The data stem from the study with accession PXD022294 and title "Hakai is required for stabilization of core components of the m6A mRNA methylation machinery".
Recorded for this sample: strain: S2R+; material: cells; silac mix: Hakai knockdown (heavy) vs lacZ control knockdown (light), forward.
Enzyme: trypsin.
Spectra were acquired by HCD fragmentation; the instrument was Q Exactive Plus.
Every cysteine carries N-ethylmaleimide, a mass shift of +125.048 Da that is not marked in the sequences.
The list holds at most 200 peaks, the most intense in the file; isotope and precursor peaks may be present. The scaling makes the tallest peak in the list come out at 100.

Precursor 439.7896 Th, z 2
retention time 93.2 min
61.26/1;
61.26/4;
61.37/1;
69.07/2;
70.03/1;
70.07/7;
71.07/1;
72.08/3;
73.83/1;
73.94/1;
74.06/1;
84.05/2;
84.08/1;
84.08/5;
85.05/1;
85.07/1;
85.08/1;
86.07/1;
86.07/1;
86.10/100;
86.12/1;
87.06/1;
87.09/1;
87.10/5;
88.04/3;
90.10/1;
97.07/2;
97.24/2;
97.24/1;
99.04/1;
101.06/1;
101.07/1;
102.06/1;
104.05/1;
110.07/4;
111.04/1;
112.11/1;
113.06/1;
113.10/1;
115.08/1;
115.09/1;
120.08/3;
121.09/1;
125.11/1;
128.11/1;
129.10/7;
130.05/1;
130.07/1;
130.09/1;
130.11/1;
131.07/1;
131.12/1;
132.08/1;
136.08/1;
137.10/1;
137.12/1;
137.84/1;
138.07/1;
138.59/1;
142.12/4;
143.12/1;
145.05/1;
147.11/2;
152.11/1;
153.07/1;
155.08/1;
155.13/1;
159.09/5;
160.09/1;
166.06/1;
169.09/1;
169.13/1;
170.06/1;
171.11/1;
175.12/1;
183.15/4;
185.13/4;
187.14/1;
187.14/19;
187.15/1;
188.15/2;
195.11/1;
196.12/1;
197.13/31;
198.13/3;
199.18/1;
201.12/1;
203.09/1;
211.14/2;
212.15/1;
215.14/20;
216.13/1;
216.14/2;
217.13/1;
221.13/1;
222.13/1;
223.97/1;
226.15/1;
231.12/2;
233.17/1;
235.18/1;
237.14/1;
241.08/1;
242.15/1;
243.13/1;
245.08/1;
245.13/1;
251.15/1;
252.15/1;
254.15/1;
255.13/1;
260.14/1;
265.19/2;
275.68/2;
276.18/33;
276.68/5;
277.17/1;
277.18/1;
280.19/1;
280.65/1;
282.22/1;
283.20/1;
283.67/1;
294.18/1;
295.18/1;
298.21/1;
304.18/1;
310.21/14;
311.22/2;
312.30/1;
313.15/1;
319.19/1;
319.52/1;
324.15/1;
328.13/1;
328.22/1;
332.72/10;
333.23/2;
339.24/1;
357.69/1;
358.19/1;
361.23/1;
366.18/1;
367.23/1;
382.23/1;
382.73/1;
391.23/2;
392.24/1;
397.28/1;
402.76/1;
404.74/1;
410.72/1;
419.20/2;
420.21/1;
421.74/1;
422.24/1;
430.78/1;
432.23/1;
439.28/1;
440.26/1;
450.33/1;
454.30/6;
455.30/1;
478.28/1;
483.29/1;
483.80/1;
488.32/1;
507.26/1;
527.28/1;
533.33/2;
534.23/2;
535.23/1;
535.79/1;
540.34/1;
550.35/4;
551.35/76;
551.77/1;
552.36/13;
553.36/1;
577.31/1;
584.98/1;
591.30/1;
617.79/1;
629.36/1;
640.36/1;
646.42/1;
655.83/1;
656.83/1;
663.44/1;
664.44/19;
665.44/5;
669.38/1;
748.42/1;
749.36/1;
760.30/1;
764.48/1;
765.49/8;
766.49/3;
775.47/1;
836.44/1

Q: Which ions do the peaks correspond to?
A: 70.07 [immonium P], 71.07 [immonium P isotope], 72.08 [immonium V], 74.06 [immonium T], 86.10 [immonium L/I], 155.08 [int(PG)], 183.15 [int(LP-CO)], 185.13 [y1], 187.14 [a2], 188.15 [a2 isotope], 197.13 [b2-H2O], 198.13 [b2-H2O isotope], 211.14 [int(LP)], 212.15 [int(LP) isotope], 215.14 [b2], 216.14 [b2 isotope], 254.15 [int(PGV)], 276.18 [y5++], 276.68 [y5++ isotope], 277.18 [y5++ 2nd isotope], 298.21 [y2], 310.21 [b3-H2O], 311.22 [b3-H2O isotope], 328.22 [b3], 332.72 [y6++], 333.23 [y6++ isotope], 367.23 [int(LPGV)], 397.28 [y3], 430.78 [p-H2O++], 454.30 [y4], 455.30 [y4 isotope], 551.35 [y5], 552.36 [y5 isotope], 553.36 [y5 2nd isotope], 664.44 [y6], 665.44 [y6 isotope], 765.49 [y7], 766.49 [y7 isotope]

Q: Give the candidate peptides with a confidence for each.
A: ITLPGVLR[Label:13C(6)15N(4)]
Confidence: secure
Close rivals: -